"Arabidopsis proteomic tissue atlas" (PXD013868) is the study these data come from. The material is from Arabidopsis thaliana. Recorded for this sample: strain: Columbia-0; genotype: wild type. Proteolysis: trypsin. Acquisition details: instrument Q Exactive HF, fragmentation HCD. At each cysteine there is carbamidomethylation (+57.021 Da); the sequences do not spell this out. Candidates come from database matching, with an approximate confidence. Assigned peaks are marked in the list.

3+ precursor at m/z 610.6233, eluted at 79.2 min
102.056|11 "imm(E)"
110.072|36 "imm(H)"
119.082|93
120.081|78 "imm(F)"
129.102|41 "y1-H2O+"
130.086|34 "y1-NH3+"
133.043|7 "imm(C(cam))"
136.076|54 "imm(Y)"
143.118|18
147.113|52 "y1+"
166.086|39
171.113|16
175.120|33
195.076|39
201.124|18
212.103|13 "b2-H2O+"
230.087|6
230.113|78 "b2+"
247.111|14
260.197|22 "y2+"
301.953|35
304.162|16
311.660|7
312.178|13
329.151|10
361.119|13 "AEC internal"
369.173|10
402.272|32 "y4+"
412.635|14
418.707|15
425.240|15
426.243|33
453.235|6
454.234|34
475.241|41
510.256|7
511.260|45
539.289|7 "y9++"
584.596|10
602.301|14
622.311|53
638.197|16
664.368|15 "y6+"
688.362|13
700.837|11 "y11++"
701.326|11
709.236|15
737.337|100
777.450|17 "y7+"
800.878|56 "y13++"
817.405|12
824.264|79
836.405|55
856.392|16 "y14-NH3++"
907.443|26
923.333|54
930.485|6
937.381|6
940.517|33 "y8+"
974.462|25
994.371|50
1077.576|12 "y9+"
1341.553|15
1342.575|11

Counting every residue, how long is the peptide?
Residues: 15.

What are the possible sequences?
#1 TQAECYHYLFDAAIK	0.99

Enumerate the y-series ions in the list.
y1, y2, y4, y6, y7, y8, y9, y11 and y13.